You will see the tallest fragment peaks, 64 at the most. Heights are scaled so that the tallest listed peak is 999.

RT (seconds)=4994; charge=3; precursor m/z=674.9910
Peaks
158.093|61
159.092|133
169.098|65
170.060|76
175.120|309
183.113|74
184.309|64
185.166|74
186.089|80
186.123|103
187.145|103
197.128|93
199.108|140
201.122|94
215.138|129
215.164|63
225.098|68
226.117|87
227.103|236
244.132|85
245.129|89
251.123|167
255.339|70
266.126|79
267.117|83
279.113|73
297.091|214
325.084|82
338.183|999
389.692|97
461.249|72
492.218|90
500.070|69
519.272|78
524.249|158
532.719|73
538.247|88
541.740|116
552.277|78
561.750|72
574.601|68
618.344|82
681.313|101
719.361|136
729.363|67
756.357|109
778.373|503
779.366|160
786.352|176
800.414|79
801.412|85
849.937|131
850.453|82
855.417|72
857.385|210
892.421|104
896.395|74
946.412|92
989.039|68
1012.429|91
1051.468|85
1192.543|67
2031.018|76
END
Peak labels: 175.120 y1, 552.277 y4, 681.313 y5, 778.373 y6, 389.692 y6 2+, 729.363 b5, 946.412 b7, 158.093 y1-NH3, 159.092 imm. W
Call: K(cam)VWEEGC(cam)LSVPEVYDR (confidence 35%)
Neutral mass: 2021.951 Da

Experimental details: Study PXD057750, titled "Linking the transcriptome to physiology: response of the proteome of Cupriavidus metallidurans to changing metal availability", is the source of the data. Sample: Cupriavidus metallidurans CH34. Sample details: medium: Tris-buffered mineral salt medium with sodium gluconate. Enzyme used for proteolysis: trypsin. Recorded with HCD fragmentation (instrument: Orbitrap Exploris 480).